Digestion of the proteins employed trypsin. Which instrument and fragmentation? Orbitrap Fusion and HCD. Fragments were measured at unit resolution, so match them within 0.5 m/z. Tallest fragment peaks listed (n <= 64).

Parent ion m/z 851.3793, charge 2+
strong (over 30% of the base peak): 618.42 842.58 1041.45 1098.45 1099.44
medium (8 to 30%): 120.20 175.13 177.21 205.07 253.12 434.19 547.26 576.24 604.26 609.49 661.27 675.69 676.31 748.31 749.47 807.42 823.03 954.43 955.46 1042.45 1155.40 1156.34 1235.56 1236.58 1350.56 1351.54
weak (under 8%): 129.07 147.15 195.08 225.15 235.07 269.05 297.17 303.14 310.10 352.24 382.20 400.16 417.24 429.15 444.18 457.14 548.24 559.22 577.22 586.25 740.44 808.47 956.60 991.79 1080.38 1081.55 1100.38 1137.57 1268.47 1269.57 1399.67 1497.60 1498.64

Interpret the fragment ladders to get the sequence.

Precursor record: m/z 851.3793 | charge 2+ | neutral mass 1700.744 Da.

y series, C-terminal end first, starting from the mass of water plus a proton (19.018):
y1 175.13: +156.11 = R
y2 303.14: +128.01 = K/Q
y3 434.19: +131.05 = M
y4 547.26: +113.07 = L/I
y5 676.31: +129.05 = E
y6 807.42: +131.11 = M
y7 954.43: +147.01 = F
y8 1041.45: +87.02 = S
y9 1098.45: +57.00 = G
y10 1235.56: +137.11 = H
y11 1350.56: +115.00 = D
y12 1497.60: +147.04 = F
Between the last y ion and the whole peptide (MH+): 204.15 = a gap that could be C + T, or F + G, or G + M(+15.99)

b-ion series, N-terminus onward, starting at 1.007 (a proton):
b2 205.07: +204.06 = a gap that could be C + T, or F + G, or G + M(+15.99)
b3 352.24: +147.17 = F
b5 604.26: +252.02 = a gap that could be D + H
b6 661.27: +57.01 = G
b7 748.31: +87.04 = S
b(n) 1155.40: +407.09 = an unresolved gap
b(n) 1268.47: +113.07 = L/I
b(n) 1399.67: +131.20 = M
Step from the final b ion to the whole peptide (MH+ - H2O): 284.07 = a gap that could be F + H, or H + M(+15.99), or K/Q + R

These steps get as far as [gap 204.06]FDHGSFMELM(K/Q)R, leaving the gaps open. Mass does not tell L from I, so L stands for either.

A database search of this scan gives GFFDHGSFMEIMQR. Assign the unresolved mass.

Gap 204.06 -> GF (204.090)
Calculated mass 1700.744 Da; observed 1700.744 Da.

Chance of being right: 99%
Peaks accounted for:
120.20,imm. F
175.13,y(1)
177.21,a(2)
205.07,b(2)
303.14,y(2)
352.24,b(3)
417.24,y(3)-NH3
434.19,y(3)
547.26,y(4)
548.24,y(4) isotope
576.24,a(5)
586.25,b(5)-H2O
604.26,b(5)
609.49,y(10)-H2O 2+
618.42,y(10) 2+
661.27,b(6)
675.69,y(11) 2+
676.31,y(5)
740.44,y(12)-H2O 2+
748.31,b(7)
749.47,y(12) 2+
807.42,y(6)
808.47,y(6) isotope
823.03,y(13) 2+
842.58,p-H2O 2+
954.43,y(7)
955.46,y(7) isotope
1041.45,y(8)
1042.45,y(8) isotope
1080.38,y(9)-H2O
1098.45,y(9)
1099.44,y(9) isotope
1155.40,b(10)
1156.34,b(10) isotope
1235.56,y(10)
1236.58,y(10) isotope
1268.47,b(11)
1269.57,b(11) isotope
1350.56,y(11)
1351.54,y(11) isotope
1399.67,b(12)
1497.60,y(12)
1498.64,y(12) isotope